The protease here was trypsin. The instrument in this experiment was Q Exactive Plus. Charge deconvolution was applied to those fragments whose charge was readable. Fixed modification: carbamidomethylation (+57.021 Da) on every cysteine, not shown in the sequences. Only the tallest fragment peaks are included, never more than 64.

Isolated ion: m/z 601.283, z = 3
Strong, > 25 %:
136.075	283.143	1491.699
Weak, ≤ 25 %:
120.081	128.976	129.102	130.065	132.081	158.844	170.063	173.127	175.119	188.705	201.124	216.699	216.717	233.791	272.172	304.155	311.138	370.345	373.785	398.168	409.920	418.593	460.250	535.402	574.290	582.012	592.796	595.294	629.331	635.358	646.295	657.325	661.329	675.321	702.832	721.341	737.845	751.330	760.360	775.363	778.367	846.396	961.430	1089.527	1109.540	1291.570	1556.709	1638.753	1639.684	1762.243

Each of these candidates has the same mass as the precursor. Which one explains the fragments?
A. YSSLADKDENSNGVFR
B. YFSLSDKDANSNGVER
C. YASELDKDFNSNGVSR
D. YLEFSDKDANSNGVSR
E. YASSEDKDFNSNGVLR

B (YFSLSDKDANSNGVER). Counting the matched b and y ions gives 2 for A, 15 for B, 2 for C, 2 for D and 2 for E.

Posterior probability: 99%
Annotation: 120.08 -> Imm-F, 136.08 -> Imm-Y, 173.13 -> int. SL-CO, 175.12 -> y1, 201.12 -> int. SL, 283.14 -> a2, 311.14 -> b2, 398.17 -> b3, 460.25 -> y4, 574.29 -> y5, 646.30 -> y12 2+, 661.33 -> y6, 702.83 -> y13 2+, 737.85 -> y14-NH3 2+, 775.36 -> y7, 846.40 -> y8, 961.43 -> y9, 1089.53 -> y10, 1291.57 -> y12, 1491.70 -> y14, 1638.75 -> y15